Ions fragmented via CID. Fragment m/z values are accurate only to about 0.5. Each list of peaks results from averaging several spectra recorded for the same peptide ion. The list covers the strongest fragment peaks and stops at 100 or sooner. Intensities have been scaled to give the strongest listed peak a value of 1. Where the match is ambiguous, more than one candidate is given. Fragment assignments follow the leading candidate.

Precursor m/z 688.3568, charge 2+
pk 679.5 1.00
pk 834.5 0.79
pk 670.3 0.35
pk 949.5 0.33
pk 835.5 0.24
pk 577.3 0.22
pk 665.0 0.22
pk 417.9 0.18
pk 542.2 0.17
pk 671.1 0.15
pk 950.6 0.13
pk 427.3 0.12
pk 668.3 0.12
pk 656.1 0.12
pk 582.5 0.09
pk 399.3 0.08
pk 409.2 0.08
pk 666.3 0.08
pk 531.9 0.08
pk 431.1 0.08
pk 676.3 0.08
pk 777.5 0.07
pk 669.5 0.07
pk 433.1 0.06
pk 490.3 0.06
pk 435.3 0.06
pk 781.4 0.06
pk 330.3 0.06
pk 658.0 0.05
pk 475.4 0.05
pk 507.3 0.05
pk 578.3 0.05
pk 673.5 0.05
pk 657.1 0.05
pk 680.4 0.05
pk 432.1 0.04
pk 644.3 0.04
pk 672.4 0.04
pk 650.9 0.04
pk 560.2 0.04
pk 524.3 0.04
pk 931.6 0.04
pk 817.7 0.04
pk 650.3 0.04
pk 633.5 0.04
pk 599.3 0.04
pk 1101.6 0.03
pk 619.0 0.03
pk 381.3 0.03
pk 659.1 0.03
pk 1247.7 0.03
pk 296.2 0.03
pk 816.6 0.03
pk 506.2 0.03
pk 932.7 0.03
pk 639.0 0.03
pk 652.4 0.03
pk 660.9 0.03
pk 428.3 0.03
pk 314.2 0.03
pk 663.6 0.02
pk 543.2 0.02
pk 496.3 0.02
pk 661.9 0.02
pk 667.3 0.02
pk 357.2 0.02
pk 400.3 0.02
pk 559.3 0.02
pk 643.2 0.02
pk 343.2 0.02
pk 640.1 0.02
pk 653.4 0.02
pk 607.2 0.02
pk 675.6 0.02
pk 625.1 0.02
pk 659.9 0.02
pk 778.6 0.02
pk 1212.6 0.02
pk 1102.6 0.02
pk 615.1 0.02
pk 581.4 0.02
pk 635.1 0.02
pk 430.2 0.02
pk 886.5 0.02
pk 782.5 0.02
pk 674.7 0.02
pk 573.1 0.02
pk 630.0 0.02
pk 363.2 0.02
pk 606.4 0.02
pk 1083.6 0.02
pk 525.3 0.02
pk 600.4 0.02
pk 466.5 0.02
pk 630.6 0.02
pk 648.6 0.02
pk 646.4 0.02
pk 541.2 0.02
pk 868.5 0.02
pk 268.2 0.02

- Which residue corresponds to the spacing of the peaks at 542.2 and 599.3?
  It works out to 57.1, which fits glycine (G) (residue mass 57.0).

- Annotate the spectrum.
  y4+ = 490.3, y5+ = 577.3, y7+ = 777.5, y8+ = 834.5, y8++ = 417.9, y9+ = 949.5, y11++ = 582.5, b3+ = 314.2, b4+ = 427.3, b5+ = 542.2, b6+ = 599.3, b11+ = 1101.6, y5-H2O+ = 559.3, y6-H2O+ = 672.4, y12-NH3+ = 1247.7, b3-H2O+ = 296.2, b4-H2O+ = 409.2, b5-H2O+ = 524.3, b7-H2O+ = 668.3, b8-H2O+ = 781.4, a4+ = 399.3, precursor-H2O++ = 679.5, b4+ M+1 = 428.3, b5+ M+1 = 543.2, y5+ M+1 = 578.3, b6+ M+1 = 600.4, y7+ M+1 = 778.6, b8-H2O+ M+1 = 782.5, y8+ M+1 = 835.5, y9+ M+1 = 950.6, b11+ M+1 = 1102.6

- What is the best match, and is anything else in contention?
  1) Q[-17.0265]TTLDGSISNTKK - confident, 99%

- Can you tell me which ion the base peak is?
  m/z 679.5 is assigned as precursor-H2O++, that is, the whole peptide after loss of water.